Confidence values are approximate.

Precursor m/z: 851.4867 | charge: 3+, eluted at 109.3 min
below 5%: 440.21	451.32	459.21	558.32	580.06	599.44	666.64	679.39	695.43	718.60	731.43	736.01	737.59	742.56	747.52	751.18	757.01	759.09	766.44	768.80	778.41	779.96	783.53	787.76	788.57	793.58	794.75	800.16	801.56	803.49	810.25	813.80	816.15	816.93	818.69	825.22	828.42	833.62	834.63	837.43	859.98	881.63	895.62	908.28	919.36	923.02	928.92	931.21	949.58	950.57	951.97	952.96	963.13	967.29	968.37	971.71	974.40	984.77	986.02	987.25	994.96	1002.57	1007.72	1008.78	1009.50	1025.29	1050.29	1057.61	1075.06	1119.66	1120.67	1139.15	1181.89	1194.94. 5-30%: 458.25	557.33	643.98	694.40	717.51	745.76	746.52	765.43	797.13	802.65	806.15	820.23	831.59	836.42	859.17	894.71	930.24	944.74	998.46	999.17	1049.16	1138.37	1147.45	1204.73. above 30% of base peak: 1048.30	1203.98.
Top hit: [TMTpro]-QVDVPTLTGAFGILAAHVPTLQ
Assignment confidence: 0.99
Modified residues: a TMTpro tag on the N-terminus | Explained intensity: 54% | Bond coverage: 11 of 21 | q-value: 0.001 | From protein: ATP synthase F(1) complex subunit delta, mitochondrial (ATP5F1D, P30049) | Species: Homo sapiens | Measured neutral mass: 2551.438 Da | Specificity: one end was not made by the enzyme
Fragment annotation:
458.25,y_4
557.33,y_5
694.40,y_6
765.43,y_7
836.42,y_8
949.58,y_9
746.52,b_4
1057.61,b_7
745.76,b_12++
802.65,b_13++
894.71,b_15++
930.24,b_16++
998.46,b_17++
1048.30,b_18++
1147.45,b_20++
1203.98,b_21++
440.21,y_4-H2O
459.21,y_4 iso1
558.32,y_5 iso1
695.43,y_6 iso1
747.52,b_4 iso1
766.44,y_7 iso1
837.43,y_8 iso1
950.57,y_9 iso1

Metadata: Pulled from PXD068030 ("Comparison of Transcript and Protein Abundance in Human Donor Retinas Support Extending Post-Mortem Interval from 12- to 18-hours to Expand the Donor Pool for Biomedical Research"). The material is from Homo sapiens. Recorded for this sample: material: retina (macular punch inferior to fovea); mixed in multiplex: post-mortem interval 12 h and 18 h, 7 donors; fraction: high pH fraction 35% acetonitrile. Protein cleavage by trypsin. The measurements used Orbitrap Eclipse as the mass spectrometer and CID for fragmentation. Fragments were measured at unit resolution, so match them within 0.5 m/z.